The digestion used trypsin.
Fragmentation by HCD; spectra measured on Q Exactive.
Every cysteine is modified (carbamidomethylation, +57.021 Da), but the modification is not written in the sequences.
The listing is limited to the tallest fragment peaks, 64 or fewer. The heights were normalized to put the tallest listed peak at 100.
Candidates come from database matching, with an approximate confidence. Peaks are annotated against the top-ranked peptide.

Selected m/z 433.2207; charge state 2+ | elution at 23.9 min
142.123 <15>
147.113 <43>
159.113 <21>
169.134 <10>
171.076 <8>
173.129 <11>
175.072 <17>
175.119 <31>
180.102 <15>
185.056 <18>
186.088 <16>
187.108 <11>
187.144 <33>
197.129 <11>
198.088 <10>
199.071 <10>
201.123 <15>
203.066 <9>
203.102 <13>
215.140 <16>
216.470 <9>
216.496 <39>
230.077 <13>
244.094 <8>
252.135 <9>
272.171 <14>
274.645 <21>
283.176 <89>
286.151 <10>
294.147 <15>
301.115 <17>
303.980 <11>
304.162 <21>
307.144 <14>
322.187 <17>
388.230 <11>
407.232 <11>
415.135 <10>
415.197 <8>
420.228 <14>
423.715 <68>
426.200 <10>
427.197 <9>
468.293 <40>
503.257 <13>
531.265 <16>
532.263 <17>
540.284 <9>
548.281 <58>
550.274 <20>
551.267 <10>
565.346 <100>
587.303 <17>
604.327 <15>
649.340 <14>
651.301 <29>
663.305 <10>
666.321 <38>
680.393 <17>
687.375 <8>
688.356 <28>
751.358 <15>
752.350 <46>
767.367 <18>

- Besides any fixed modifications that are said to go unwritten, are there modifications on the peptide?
  Yes, the peptide bears oxidation on M6.

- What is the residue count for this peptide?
  A total of 7 residues.

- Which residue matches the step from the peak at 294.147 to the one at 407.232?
  Difference 113.085, in line with leucine or isoleucine (L/I) (residue mass 113.084).

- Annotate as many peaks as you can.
  752.350 = y6, 147.113 = y1, 187.144 = a2, 651.301 = y5, 688.356 = y6-CH4SO, 587.303 = y5-CH4SO, 215.140 = b2, 294.147 = y2, 407.232 = y3, 197.129 = b2-H2O

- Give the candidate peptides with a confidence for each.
  LTEDIM(ox)K
Confidence in the match: 0.99

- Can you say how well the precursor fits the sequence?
  The deviation from the calculated m/z of 433.2204 is +0.7 ppm.

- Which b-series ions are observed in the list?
  b2.

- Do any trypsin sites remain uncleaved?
  No.

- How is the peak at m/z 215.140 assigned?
  You are looking at b2 at m/z 215.140, which corresponds to the first 2 residues (LT), charge 1+.